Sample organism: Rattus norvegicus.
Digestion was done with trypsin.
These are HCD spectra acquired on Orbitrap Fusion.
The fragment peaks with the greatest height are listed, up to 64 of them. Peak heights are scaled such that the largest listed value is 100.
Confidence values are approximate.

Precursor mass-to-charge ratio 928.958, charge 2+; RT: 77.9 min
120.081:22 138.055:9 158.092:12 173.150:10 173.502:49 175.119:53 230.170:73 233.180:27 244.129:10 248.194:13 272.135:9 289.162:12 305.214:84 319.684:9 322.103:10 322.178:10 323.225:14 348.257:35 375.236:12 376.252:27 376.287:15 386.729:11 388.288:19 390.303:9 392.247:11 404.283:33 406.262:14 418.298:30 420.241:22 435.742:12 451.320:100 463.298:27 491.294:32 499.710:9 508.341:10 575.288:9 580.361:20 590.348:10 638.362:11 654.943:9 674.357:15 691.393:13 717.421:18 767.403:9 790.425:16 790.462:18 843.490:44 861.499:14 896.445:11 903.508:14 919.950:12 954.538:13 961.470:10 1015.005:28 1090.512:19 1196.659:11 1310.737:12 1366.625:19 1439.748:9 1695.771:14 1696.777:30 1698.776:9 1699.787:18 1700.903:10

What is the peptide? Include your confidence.
(tmtpro)-WFEEASEVAQSNR
Reliability: confident, 99%

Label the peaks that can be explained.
[(120.08, "imm(F)"), (158.09, "y1-NH3"), (175.12, "y1"), (272.14, "y2-NH3"), (289.16, "y2"), (305.21, "tag ion"), (463.30, "a1"), (491.29, "b1"), (575.29, "y5"), (638.36, "b2"), (674.36, "y6"), (767.40, "b3"), (896.45, "b4"), (919.95, "precursor-H2O^2+"), (961.47, "y9"), (1090.51, "y10"), (1366.63, "y12")]

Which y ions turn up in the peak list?
y1, y2, y5, y6, y9, y10 and y12.

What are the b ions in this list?
b1, b2, b3 and b4.

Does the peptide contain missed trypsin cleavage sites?
No, none.